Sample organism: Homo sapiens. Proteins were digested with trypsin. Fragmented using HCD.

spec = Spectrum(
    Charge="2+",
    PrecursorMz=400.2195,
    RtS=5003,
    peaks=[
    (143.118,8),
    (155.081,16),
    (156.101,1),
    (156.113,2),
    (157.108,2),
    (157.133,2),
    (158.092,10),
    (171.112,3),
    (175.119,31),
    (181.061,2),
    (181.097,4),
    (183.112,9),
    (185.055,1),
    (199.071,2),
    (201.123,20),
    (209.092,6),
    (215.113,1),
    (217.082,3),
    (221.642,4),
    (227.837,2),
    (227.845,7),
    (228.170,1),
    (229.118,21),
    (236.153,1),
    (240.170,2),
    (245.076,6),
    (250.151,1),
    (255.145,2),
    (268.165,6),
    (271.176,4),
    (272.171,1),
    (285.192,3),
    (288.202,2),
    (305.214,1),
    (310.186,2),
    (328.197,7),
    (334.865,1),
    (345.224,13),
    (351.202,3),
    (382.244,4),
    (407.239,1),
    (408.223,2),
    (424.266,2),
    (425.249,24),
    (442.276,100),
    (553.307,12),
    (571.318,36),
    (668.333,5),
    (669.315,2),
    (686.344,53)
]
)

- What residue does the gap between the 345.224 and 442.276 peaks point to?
  The gap comes to 97.052. The residue that fits is proline (P), residue mass 97.053.

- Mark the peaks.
  175.119  y1 +R
345.224  y3 +VA
442.276  y4 +P
221.642  y4(2+)
271.176  y5(2+) +V
157.108  y1-18
158.092  y1-17
328.197  y3-17
424.266  y4-18
425.249  y4-17
143.118  internal VA-28
171.112  internal VA
201.123  internal EV-28
229.118  internal EV
268.165  internal PVA

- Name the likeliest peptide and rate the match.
  [Acetyl]-SEVPVAR
P(correct): 0.95

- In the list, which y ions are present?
  y1, y3, y4 and y5.

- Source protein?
  Insulin-like growth factor-binding protein 1 (IGFBP1, P08833), residues 2 to 8.